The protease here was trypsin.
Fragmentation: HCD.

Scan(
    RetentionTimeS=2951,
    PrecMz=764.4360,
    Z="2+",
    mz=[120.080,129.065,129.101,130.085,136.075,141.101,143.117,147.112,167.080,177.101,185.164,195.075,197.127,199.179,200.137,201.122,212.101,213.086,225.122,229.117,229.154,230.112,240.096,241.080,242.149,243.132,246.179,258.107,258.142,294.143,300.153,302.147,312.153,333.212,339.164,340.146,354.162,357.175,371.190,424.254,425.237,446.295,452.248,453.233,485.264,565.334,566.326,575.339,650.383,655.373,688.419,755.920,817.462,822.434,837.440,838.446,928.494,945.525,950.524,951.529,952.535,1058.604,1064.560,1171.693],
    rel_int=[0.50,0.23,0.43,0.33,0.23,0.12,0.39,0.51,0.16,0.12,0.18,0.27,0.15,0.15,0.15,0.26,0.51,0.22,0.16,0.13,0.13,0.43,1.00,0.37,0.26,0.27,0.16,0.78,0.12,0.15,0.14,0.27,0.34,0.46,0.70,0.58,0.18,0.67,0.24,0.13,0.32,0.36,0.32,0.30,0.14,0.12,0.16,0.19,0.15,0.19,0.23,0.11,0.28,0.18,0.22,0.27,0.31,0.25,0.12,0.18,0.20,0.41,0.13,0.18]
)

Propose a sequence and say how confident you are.
1) QEVILQELELSVK - 99%

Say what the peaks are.
- 129.101: y1-H2O+
- 130.085: y1-NH3+
- 147.112: y1+
- 201.122: internal LS
- 225.122: internal EL-H2O
- 229.117: internal EV
- 229.154: y2-NH3+
- 230.112: a2+
- 240.096: b2-H2O+
- 241.080: b2-NH3+
- 242.149: internal LQ
- 243.132: internal EL
- 246.179: y2+
- 258.107: b2+
- 333.212: y3+
- 339.164: b3-H2O+
- 340.146: b3-NH3+
- 357.175: b3+
- 371.190: internal LQE
- 446.295: y4+
- 452.248: b4-H2O+
- 453.233: b4-NH3+
- 565.334: b5-H2O+
- 575.339: y5+
- 688.419: y6+
- 755.920: precursor-NH3++
- 817.462: y7+
- 822.434: b7-H2O+
- 928.494: y8-NH3+
- 945.525: y8+
- 1058.604: y9+
- 1064.560: b9-H2O+
- 1171.693: y10+

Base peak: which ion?
At m/z 240.096 the ion is b2-H2O+, which denotes the first 2 residues (QE), charge 1+ after loss of water.

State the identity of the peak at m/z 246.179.
Ion y2+ is the peak at m/z 246.179: the last 2 residues (VK), charge 1+.

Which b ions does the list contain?
b2 and b3.

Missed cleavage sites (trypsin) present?
None.